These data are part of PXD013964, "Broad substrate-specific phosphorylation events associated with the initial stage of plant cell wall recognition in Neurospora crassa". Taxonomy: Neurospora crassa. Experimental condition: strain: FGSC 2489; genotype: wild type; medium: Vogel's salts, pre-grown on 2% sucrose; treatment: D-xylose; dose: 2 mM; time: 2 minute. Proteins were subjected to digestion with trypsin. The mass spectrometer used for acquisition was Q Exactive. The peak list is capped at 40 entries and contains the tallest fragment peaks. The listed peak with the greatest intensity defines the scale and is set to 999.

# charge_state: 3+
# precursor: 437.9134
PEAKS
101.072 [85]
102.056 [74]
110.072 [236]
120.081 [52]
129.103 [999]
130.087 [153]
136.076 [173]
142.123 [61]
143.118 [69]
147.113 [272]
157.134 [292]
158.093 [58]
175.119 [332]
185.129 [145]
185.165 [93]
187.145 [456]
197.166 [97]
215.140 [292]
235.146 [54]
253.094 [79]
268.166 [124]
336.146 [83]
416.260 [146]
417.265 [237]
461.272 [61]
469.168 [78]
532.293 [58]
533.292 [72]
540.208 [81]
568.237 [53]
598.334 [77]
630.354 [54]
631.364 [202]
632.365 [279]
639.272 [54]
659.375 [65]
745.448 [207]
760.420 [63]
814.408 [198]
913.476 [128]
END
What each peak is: y1 +K at 147.11, y4 +DAK at 461.27, y5 +H at 598.33, y7 +SE at 814.41, y8 +V at 913.48, b2 +LA at 185.13, y1-H2O at 129.10, y1-NH3 at 130.09, b3-H2O at 268.17, a2 at 157.13, internal SEHD at 469.17, E immonium at 102.06, H immonium at 110.07
ID: LATLVSEHDAKK
Match confidence: near certain
Modifications: none; Calculated monoisotopic mass: 1310.7194 Da; Error: -0.8 ppm; Intensity explained: 44%; Cleavages seen: 6 of 11; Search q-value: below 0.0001; Protein match: Tyrosine--tRNA ligase (NCU07755, Q7S1S3); Protein positions: 156-167; Stretches of unproven order: L1-A2, T3-L4, S6-E7, D9-K11